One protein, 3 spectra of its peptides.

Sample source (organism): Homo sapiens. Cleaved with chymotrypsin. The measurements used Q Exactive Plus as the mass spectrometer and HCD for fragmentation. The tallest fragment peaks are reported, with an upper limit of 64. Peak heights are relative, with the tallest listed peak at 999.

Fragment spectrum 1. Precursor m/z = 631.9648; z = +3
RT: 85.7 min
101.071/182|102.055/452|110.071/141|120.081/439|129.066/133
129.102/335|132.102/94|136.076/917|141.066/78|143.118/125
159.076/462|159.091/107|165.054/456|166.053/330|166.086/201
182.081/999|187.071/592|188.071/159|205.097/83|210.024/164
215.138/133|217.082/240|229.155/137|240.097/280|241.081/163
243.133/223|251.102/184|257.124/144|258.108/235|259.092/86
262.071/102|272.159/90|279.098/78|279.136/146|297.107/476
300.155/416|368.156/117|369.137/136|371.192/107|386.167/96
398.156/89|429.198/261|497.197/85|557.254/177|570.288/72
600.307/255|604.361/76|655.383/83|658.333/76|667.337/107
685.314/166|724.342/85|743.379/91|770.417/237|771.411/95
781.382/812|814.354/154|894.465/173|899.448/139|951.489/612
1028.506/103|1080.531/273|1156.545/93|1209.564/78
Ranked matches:
* DALEQQEEGINRLTDY - 99%
Fragment assignments: y1 = 182.081, imm Y = 136.076, y6 = 781.382, y8 = 951.489, b2 = 187.071, y2 = 297.107, a2 = 159.076, imm E = 102.055, b3 = 300.155, internal EQ-H2O = 240.097, y9 = 1080.531, b4 = 429.198, internal TD = 217.082, internal EQ = 258.108, internal LE = 243.133, imm Q = 101.071, b5 = 557.254, y7 = 894.465, b6 = 685.314, internal EE-H2O = 241.081, b7 = 814.354, internal QQ = 257.124, internal LT = 215.138, internal EQQ-H2O = 368.156, internal LEQ = 371.192, y5 = 667.337, internal EQQ = 386.167, a3 = 272.159, y3 = 398.156, internal EE = 259.092, y12-H2O²⁺ = 724.342, y2-H2O = 279.098, y10 = 1209.564

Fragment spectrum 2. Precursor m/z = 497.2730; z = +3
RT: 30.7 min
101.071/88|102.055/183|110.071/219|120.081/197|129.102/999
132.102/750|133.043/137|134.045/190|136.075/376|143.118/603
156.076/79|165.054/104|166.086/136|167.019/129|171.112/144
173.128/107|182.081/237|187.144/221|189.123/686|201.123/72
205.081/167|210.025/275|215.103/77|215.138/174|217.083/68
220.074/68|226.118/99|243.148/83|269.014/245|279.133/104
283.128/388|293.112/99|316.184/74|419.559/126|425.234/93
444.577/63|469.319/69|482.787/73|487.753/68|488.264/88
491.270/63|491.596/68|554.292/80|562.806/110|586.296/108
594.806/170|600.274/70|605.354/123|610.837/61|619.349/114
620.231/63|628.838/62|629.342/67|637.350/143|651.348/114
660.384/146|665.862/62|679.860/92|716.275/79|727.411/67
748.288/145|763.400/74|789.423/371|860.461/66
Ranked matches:
* KNKLENKM(ox)EGIGL - 99%
Fragment assignments: y1 = 132.102, y2 = 189.123, imm E = 102.055, b10²⁺ = 594.806, y2-H2O = 171.112, b11²⁺ = 651.348, b10-NH3²⁺ = 586.296, b2-NH3 = 226.118, b12²⁺ = 679.860, b2 = 243.148, y7 = 763.400, precursor-NH3³⁺ = 491.596, b6 = 727.411, precursor-H2O³⁺ = 491.270

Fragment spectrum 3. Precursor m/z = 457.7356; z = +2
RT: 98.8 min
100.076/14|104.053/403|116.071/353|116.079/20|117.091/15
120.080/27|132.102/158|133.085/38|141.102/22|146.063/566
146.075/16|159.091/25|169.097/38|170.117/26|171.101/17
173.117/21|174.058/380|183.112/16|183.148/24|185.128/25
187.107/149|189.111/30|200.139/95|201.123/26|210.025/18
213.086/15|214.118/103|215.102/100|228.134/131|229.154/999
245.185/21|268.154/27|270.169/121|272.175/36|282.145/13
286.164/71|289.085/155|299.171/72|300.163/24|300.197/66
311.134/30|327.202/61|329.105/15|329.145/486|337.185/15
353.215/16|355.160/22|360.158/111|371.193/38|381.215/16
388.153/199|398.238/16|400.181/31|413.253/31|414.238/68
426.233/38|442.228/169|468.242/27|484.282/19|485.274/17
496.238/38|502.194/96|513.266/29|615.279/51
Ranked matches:
* (ac)-MDVNIAPL - 99%
Fragment assignments: y2 = 229.154, a1 = 146.063, internal DVN = 329.145, imm M = 104.053, b1 = 174.058, b3 = 388.153, internal DVNI = 442.228, y1 = 132.102, b2 = 289.085, internal DV-CO = 187.107, internal NI = 228.134, a3 = 360.158, internal VN = 214.118, internal DV = 215.102, b4 = 502.194, internal NI-CO = 200.139, internal NIA = 299.171, internal VNI = 327.202, b5 = 615.279, internal AP = 169.097, internal IA = 185.128, internal AP-CO = 141.102, internal VNIA = 398.238

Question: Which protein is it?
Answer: PRA1 family protein 3 (ARL6IP5, O75915).

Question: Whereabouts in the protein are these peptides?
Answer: MDVNIAPL (1-8), KNKLENKMEGIGL (145-157), DALEQQEEGINRLTDY (167-182).

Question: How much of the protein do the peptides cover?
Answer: 37 of 188 residues, which is 20%.